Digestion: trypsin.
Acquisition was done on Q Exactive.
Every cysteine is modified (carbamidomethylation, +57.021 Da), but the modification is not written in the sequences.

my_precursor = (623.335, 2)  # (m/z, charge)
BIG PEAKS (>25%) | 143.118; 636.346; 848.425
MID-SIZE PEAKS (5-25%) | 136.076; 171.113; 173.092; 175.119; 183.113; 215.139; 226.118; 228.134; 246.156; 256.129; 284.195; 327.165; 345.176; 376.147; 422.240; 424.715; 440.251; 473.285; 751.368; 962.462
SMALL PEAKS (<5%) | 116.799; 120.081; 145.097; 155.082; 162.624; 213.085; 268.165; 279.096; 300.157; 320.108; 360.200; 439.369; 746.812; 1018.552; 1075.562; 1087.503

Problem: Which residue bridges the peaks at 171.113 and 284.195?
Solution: For a gap of 113.082, the match is leucine or isoleucine (L/I), with residue mass 113.084.

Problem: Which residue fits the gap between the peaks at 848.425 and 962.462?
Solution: The difference is 114.037, which corresponds to asparagine (N), residue mass 114.043.

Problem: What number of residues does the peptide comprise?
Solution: 11 residues long.

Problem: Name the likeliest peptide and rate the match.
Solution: GLLNPDYINAR
Confidence in the match: firm
Other contenders: none found

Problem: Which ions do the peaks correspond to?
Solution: 136.076: Y immonium, 143.118: a2, 171.113: b2, 175.119: y1, 213.085: internal PD, 228.134: internal LN, 246.156: y2, 279.096: internal DY, 284.195: b3, 360.200: y3, 376.147: internal PDY, 424.715: y7++, 473.285: y4, 636.346: y5, 751.368: y6, 848.425: y7, 962.462: y8, 1075.562: y9

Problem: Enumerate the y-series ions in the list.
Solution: y1, y2, y3, y4, y5, y6, y7, y8 and y9.

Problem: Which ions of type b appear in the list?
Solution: b2 and b3.